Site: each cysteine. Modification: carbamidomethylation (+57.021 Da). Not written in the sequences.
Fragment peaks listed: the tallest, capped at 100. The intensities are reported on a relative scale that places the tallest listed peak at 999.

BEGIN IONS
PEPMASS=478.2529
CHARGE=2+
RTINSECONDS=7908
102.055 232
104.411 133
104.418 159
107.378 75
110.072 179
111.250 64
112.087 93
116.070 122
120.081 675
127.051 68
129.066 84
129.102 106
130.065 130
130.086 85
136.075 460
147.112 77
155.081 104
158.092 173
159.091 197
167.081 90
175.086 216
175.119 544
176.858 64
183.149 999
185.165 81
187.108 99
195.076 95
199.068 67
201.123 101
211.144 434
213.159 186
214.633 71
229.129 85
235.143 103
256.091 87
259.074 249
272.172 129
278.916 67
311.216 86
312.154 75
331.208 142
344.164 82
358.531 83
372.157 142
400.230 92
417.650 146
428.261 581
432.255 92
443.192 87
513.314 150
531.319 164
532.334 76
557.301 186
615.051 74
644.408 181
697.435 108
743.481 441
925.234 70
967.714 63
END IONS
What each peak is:
  112.087 Imm-R-NH3
  158.092 y1-NH3
  175.119 y1
  195.076 b2-CH4SO
  259.074 b2
  272.172 y2
  344.164 a3
  372.157 b3
  400.230 y3
  443.192 b4
  513.314 y4
  697.435 y6
Proposed peptides:
#1 [Gln->pyro-Glu]-QM[Oxidation]LAIQPR (firm, 99%)
Modifications: cyclisation to pyroglutamate on the N-terminus and oxidation on M2; Elemental formula: C41H70N12O12S; Theoretical neutral mass: 954.4957 Da; Precursor mass error: -4.6 ppm; Matched intensity: 19%; Protein match: Methylenetetrahydrofolate reductase (metF, A0ABR4RFQ4); Precursor neutral mass: 954.491 Da; Order not fixed by the main ion series: Q1-M2

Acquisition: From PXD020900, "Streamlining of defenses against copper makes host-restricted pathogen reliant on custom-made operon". This one is from Bordetella bronchiseptica. French press lysis; ultracentrifugation into soluble and insoluble fractions; short SDS-PAGE stacking, one gel slice per sample, in-gel trypsin digestion; nanoLC C18 500 mm, 170 min gradient; Q Exactive HCD top-15 DDA. Sample conditions: material: cells; medium: Stainer-Scholte medium. The enzyme used for digestion was trypsin. Tandem mass spectra were obtained on Q Exactive.